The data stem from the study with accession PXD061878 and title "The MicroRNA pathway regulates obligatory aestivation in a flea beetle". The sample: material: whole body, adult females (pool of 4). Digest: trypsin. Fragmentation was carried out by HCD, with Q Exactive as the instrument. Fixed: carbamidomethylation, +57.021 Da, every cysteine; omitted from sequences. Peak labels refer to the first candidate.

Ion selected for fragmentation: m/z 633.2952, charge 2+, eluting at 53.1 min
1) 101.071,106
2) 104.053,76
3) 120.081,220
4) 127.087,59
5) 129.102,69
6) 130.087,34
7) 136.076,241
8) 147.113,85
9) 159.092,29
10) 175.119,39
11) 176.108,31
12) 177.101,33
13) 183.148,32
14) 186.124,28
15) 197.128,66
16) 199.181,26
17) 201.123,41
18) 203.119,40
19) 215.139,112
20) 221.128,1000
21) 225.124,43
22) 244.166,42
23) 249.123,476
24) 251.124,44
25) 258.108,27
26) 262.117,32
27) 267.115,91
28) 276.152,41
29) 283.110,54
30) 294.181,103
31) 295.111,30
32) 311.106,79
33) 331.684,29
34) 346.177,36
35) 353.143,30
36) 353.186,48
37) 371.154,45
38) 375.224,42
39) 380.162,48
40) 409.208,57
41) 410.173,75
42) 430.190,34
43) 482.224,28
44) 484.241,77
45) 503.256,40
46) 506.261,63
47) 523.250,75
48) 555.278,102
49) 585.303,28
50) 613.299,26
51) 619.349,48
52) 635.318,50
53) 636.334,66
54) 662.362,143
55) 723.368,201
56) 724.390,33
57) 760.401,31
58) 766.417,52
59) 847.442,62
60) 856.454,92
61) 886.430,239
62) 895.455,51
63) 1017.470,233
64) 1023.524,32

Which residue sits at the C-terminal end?
K (lysine).

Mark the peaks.
147.113 -> y1, 294.181 -> y2, 409.208 -> y3, 523.250 -> y4, 636.334 -> y5, 723.368 -> y6, 886.430 -> y7, 1017.470 -> y8, 249.123 -> b2, 380.162 -> b3, 129.102 -> y1-H2O, 130.087 -> y1-NH3, 221.128 -> a2, 201.123 -> int. SL, 267.115 -> int. MY-CO, 295.111 -> int. MY, 430.190 -> int. SLND, 104.053 -> imm. M, 120.081 -> imm. F, 136.076 -> imm. Y

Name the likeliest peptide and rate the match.
TFMYSLNDFK (firm, 99%)

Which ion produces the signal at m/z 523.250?
The peak at m/z 523.250 is assigned to y4, which represents the last 4 residues (NDFK), charge 1+.

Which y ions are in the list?
y1, y2, y3, y4, y5, y6, y7 and y8.

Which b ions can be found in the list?
b2 and b3.